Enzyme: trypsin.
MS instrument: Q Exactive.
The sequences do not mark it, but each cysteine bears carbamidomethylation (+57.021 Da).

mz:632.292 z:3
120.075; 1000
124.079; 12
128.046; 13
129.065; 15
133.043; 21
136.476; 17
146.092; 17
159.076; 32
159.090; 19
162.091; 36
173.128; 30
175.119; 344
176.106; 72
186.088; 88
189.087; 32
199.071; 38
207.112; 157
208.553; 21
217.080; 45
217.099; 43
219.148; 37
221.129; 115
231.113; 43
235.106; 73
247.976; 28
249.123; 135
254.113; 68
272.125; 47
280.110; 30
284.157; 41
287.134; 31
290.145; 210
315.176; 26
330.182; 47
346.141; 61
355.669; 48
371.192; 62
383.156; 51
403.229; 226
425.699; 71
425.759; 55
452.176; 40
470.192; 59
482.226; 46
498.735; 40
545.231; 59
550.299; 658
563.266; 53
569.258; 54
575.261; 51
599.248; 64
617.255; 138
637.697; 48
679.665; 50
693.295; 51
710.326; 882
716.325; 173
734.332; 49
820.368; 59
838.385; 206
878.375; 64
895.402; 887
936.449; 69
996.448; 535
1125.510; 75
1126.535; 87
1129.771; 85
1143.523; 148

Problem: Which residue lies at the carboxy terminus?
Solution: R, that is, arginine.

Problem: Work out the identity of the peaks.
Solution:
  175.119 y1 +R
  290.145 y2 +D
  403.229 y3 +I
  550.299 y4 +F
  710.326 y5 +C
  355.669 y5^2
  838.385 y6 +Q
  895.402 y7 +G
  996.448 y8 +T
  498.735 y8^2
  1143.523 y9 +F
  235.106 b2 +FS
  693.295 y5-17
  820.368 y6-18
  878.375 y7-17
  1125.510 y9-18
  563.266 y9-18^2
  217.099 b2-18
  346.141 b3-18
  734.332 b7-18
  207.112 a2
  159.076 internal TG
  186.088 internal GQ
  189.087 internal ST
  199.071 internal SE-18
  217.080 internal SE
  221.129 internal FT-28
  231.113 internal FT-18
  249.123 internal FT
  287.134 internal TGQ
  133.043 imm. C(cam)

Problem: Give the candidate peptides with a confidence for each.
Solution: FSESTTVFTGQCFIDR
Probability correct: 0.99

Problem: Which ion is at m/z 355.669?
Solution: m/z 355.669, ion y5^2, the last 5 residues (CFIDR), charge 2+.

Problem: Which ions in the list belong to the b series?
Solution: b2.

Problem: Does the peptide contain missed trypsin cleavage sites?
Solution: It has none.

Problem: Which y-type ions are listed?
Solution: y1, y2, y3, y4, y5, y6, y7, y8 and y9.